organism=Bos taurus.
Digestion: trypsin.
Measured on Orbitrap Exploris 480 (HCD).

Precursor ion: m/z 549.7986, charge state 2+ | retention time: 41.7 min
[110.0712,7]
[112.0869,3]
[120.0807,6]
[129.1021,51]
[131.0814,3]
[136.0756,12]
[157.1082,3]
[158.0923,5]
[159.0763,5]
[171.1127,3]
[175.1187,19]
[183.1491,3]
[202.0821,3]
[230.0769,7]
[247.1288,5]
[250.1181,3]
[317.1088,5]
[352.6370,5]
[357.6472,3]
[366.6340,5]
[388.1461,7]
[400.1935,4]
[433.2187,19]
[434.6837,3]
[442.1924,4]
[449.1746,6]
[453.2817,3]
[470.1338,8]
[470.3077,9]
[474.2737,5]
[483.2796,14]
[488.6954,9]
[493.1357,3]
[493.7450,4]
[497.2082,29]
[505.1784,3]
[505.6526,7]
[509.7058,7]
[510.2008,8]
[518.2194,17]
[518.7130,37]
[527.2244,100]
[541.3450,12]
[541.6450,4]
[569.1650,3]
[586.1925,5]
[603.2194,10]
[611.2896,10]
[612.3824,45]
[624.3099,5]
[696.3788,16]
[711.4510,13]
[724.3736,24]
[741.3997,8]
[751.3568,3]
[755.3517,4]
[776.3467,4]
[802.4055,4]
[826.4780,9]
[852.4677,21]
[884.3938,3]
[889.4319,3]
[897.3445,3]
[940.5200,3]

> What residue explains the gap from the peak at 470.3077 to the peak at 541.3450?
The spacing of 71.0373 matches alanine (A), whose residue mass is 71.0371.

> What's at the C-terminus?
Arginine, i.e. R.

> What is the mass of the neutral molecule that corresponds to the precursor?
From (m/z − 1.00728) × 2 we get 1097.583 Da.

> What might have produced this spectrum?
ASNDVAAPVVR
Conf.: secure

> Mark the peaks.
  112.0869 Imm-R-NH3
  131.0814 a2
  157.1082 y1-H2O
  158.0923 y1-NH3
  159.0763 b2
  175.1187 y1
  317.1088 internal SND
  388.1461 b4
  453.2817 y4-NH3
  470.3077 y4
  541.3450 y5
  612.3824 y6
  711.4510 y7
  826.4780 y8
  940.5200 y9

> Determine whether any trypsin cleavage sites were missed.
No missed sites.

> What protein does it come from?
Neurotrimin (NTM, Q58DA5), residues 203 to 213 (other genes whose proteins hold it: 1).

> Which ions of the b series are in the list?
b2 and b4.